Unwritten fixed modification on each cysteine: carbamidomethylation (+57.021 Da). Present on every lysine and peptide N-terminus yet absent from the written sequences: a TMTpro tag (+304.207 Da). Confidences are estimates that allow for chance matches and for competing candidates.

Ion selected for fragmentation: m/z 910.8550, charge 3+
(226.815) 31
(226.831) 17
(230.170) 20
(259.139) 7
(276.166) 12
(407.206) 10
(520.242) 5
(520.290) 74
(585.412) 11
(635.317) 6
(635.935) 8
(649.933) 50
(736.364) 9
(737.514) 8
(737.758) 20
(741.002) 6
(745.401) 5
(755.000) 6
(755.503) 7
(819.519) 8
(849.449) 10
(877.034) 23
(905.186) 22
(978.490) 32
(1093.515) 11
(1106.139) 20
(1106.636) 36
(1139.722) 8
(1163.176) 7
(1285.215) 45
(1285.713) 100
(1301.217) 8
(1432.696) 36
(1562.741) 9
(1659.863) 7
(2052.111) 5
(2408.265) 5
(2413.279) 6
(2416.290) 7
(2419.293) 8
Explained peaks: y2 276.166; y3 407.206; y4 520.290; y5 635.317; y6 736.364; y7 849.449; y8 978.490; y9 1093.515; y12 1432.696; b1 737.514; b2++ 585.412; b3++ 649.933; b5++ 755.000; b6++ 819.519; b7++ 877.034; b11++ 1106.139; y2-NH3 259.139; precursor-NH3+++ 905.186; b5++ isotope 755.503; b11++ isotope 1106.636
Call: KKEPLEDELTDIMTR (confidence 0.65) / KKEPLEDELTDLMTR (confidence 0.35)
The sequence fits with Ile and with Leu.
Measured neutral mass: 2729.543 Da

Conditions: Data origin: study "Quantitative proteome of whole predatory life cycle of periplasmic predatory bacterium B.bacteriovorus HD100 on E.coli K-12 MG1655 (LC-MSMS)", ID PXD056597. This sample is of Bdellovibrio bacteriovorus HD100 origin. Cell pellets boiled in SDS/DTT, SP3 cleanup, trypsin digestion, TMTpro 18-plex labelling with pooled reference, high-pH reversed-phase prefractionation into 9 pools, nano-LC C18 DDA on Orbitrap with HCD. Conditions of this sample: strain: HD100 and K-12 MG1655; material: cell pellet; genotype: wild type; medium: Ca/HEPES buffer. Cleaved with trypsin. The experiment used Orbitrap Fusion Lumos as its mass spectrometer.